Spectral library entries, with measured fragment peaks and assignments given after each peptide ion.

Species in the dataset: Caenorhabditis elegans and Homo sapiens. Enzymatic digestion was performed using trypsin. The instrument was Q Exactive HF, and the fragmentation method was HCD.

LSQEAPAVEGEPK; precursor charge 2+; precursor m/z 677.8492
826.432:1.000 [y8]
101.071:0.686 [Q immonium]
244.166:0.482 [y2]
147.113:0.420 [y1]
129.103:0.398 [y1-H2O]
216.098:0.329 [internal SQ]
645.329:0.282
897.467:0.281 [y9]
175.119:0.276
130.087:0.253 [y1-NH3]
110.072:0.245
136.076:0.240
583.275:0.231 [internal PAVEGE]
238.083:0.229
1026.509:0.222 [y10]
120.081:0.214
258.108:0.196 [internal QE]
201.123:0.193 [b2]
568.784:0.188 [y11-H2O(2+)]
559.274:0.182 [y5]
430.228:0.182 [y4]
187.108:0.181
413.722:0.178 [y8(2+)]
102.056:0.173 [E immonium]
173.129:0.162 [a2]
166.053:0.155
201.087:0.150 [internal EA]
345.140:0.149 [internal SQE]
267.104:0.139
416.179:0.133 [internal SQEA]
268.167:0.130 [internal PAV]
311.172:0.130 [b3-H2O]
329.146:0.127 [internal QEA]
360.198:0.127
397.209:0.125 [internal PAVE]
136.062:0.123
169.097:0.120 [internal AP]
185.092:0.109
258.144:0.106
659.301:0.105
Estimated confidence: secure, 99%

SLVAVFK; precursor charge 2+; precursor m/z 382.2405
173.129:1.000 [a2]
86.097:0.438 [L/I immonium]
294.182:0.282 [y2]
201.124:0.252 [b2]
72.081:0.221 [V immonium]
563.356:0.190 [y5]
147.113:0.183 [y1]
120.081:0.173 [F immonium]
129.102:0.170 [y1-H2O]
84.081:0.135 [K-NH3 immonium]
171.113:0.129 [internal VA]
464.287:0.128 [y4]
270.181:0.118 [internal VAV]
70.066:0.086
130.087:0.081 [y1-NH3]
393.250:0.078 [y3]
175.119:0.061
87.056:0.058
143.118:0.055 [internal VA-CO]
170.059:0.052
110.072:0.049
244.165:0.045
60.045:0.044 [a1]
136.076:0.041
185.165:0.040
276.170:0.038 [y2-H2O]
225.161:0.036
210.088:0.031
84.045:0.030
159.092:0.029
149.060:0.027
219.150:0.026
102.092:0.025
128.107:0.023
88.040:0.022
74.061:0.021
210.052:0.021
173.110:0.020
191.119:0.019
101.108:0.018 [K immonium]
Estimated confidence: probable, 95%